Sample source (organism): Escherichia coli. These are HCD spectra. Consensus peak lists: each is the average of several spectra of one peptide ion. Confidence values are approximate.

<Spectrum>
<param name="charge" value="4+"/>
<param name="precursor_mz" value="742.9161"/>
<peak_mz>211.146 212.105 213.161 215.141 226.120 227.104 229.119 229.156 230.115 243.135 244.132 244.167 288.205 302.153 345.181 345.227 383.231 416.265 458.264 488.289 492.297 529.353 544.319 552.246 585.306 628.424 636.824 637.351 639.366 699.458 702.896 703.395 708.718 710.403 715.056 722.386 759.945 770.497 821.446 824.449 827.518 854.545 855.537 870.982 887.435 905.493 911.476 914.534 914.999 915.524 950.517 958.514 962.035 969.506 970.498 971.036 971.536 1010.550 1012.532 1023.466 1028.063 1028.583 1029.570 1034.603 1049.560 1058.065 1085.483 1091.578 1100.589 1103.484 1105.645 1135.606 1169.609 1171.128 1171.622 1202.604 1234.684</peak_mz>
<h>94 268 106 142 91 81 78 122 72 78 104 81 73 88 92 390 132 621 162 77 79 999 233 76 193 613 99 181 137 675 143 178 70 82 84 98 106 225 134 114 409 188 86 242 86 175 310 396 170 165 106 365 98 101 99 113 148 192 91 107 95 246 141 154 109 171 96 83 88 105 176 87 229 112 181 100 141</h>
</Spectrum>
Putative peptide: TDKIAVLLGGTSAEREVSLNSGAAVLAGLR, confident, 99%
Mods: none | Formula: C127H222N38O43 | Matched intensity: 57% | Protein match: D-alanine--D-alanine ligase B (ddlB, P07862) | Species: Escherichia coli | Stretches of unproven order: T1-K3, A5-L8, G10-T11, S12-E16, S18-L19, L29-R30
Fragment ions: 213.161 (int VL) | 229.119 (int EV) | 244.132 (int DK) | 288.205 (y2) | 345.181 (b3) | 345.227 (y3) | 416.265 (y4) | 458.264 (b4) | 529.353 (y5) | 628.424 (y6) | 699.458 (y7) | 770.497 (y8) | 821.446 (b16++) | 827.518 (y9) | 854.545 (b8) | 855.537 (b8 isotope) | 870.982 (b17++) | 905.493 (b18-H2O++) | 914.534 (y10) | 915.524 (y10 isotope) | 950.517 (y19++) | 962.035 (b19-H2O++) | 971.036 (b19++) | 971.536 (b19++ isotope) | 1028.063 (b20++) | 1028.583 (y11) | 1029.570 (y21++) | 1049.560 (y22-NH3++) | 1058.065 (y22++) | 1091.578 (b22-NH3++) | 1135.606 (b23++) | 1171.128 (b24++) | 1171.622 (b24++ isotope)